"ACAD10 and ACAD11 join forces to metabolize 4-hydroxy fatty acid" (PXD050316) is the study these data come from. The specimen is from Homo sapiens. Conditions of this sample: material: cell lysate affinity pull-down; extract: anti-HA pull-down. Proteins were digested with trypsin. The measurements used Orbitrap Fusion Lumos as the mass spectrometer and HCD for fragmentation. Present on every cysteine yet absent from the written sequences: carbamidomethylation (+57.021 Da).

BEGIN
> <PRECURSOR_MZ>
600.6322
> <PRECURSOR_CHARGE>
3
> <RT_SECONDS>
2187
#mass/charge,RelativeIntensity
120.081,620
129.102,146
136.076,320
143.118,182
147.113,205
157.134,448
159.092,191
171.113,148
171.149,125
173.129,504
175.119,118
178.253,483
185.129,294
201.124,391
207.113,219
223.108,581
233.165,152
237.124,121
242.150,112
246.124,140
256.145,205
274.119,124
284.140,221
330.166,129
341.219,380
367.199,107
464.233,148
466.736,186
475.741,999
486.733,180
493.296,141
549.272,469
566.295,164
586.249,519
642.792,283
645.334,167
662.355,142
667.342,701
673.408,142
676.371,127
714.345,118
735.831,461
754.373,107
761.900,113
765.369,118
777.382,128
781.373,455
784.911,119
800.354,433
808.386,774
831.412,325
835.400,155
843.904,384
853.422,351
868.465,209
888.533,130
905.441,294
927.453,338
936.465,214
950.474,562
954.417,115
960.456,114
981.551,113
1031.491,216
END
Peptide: unidentified